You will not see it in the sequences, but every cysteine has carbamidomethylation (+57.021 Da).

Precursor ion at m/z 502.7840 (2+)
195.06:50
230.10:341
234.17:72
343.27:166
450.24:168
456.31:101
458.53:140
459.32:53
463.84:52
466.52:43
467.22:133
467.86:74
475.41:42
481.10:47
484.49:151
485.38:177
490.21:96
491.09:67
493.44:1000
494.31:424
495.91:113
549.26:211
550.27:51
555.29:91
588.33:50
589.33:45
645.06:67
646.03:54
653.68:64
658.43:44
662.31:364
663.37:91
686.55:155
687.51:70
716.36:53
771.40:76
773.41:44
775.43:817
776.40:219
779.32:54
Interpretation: TQLLVTDSK
ID confidence: 99%
Other contenders: none found
Error: -1.5 ppm
Cleavages seen: 5 of 8
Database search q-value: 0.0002
Source protein: GOLD domain-containing protein (CGI_10015076, K1QBY6)
Protein positions: 36-44
Species: Magallana gigas
Precursor neutral mass: 1003.553 Da
Peaks accounted for:
mz,ion
230.10,b2
234.17,y2
343.27,b3
450.24,y4
456.31,b4
493.44,parent-H2O^2
549.26,y5
550.27,y5 M+1
555.29,b5
662.31,y6
663.37,y6 M+1
771.40,b7
775.43,y7
776.40,y7 M+1

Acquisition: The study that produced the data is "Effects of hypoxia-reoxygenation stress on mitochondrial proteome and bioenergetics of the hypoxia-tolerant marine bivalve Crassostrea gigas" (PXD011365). Biological source: Magallana gigas. Sample conditions: material: gill mitochondria; extract: phosphoprotein-enriched mitochondrial proteins. The digestion used trypsin. Fragment m/z values are accurate only to about 0.5.